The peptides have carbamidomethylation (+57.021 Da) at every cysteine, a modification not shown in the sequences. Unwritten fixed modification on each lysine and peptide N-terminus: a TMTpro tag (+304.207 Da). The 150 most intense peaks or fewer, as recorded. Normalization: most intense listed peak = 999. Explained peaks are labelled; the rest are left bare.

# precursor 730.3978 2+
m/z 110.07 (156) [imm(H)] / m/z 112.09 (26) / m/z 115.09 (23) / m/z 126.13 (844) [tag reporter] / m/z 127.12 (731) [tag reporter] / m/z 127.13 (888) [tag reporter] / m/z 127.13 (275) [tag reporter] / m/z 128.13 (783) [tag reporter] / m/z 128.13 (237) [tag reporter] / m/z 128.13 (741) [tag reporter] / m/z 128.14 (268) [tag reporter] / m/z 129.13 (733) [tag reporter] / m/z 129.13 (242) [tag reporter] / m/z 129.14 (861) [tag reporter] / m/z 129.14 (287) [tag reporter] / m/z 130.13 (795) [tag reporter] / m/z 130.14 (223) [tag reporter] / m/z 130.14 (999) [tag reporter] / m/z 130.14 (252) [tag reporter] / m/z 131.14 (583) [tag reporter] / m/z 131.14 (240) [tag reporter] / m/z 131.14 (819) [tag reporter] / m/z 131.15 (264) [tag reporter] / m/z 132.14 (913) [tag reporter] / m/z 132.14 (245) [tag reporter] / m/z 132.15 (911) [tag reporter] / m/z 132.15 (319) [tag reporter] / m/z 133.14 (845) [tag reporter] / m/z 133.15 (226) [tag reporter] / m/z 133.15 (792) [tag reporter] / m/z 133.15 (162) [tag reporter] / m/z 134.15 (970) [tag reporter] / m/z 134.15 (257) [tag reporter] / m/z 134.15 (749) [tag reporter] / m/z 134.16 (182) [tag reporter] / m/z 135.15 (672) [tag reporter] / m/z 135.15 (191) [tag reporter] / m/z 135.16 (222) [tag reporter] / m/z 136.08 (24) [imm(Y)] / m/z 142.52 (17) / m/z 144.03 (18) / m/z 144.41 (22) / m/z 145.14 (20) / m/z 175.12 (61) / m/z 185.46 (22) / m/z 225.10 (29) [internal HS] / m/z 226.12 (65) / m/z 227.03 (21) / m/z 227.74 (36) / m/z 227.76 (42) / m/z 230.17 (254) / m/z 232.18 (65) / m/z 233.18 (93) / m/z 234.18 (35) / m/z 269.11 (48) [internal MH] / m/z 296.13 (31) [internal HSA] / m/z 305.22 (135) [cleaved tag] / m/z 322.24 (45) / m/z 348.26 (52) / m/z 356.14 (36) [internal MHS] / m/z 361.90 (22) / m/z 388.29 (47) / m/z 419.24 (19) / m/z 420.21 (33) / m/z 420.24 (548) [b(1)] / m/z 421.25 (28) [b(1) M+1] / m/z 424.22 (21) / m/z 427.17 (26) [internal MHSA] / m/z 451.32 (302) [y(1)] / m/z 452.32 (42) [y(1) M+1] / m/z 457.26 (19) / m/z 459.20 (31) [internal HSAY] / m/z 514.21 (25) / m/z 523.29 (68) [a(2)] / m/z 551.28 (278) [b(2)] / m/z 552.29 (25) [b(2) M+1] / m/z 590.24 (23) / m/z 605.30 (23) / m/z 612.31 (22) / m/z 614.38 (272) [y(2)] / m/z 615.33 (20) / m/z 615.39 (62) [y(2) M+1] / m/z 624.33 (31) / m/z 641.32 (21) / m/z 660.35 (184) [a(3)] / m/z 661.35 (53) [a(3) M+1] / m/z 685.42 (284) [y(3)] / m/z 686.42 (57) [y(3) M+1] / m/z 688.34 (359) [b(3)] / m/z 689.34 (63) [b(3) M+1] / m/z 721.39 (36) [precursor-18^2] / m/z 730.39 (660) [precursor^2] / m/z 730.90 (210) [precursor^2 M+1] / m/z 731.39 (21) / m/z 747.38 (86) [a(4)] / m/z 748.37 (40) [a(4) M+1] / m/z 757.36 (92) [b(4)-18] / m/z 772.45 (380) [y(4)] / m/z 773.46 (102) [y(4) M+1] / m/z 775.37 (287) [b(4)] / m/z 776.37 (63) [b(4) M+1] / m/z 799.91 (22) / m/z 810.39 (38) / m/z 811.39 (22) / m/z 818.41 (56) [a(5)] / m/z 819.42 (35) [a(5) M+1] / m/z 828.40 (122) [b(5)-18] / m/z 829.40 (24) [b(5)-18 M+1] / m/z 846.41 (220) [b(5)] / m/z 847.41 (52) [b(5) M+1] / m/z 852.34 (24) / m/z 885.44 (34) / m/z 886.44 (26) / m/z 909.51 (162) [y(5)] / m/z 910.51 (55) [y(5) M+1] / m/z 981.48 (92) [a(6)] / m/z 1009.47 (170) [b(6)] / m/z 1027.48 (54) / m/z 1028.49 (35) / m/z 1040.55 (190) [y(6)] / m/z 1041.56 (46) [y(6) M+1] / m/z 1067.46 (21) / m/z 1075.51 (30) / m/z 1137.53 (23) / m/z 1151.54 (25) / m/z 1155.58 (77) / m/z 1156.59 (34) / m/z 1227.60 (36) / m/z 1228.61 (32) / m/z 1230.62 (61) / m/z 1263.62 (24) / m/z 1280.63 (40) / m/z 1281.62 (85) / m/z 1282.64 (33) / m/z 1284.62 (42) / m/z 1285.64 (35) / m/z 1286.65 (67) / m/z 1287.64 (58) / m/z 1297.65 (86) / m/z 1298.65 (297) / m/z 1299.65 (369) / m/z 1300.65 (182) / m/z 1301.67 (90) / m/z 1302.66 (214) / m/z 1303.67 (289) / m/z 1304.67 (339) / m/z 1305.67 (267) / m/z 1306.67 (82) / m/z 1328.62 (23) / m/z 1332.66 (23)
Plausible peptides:
1) DMHSAYK (almost certain, 99%)
Formula: C52[13C]14H104N12[15N]4O18S | Share of listed intensity explained: 85% | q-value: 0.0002 | Protein: U1 small nuclear ribonucleoprotein 70 kDa (SNRNP70, P08621) | Protein's organism: Homo sapiens | Residues the ladder does not order: none

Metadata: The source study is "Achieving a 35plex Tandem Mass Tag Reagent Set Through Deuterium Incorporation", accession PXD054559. The sample derives from Homo sapiens. Conditions of this sample: material: cells. Digested with trypsin. MS2 fragmentation method: HCD.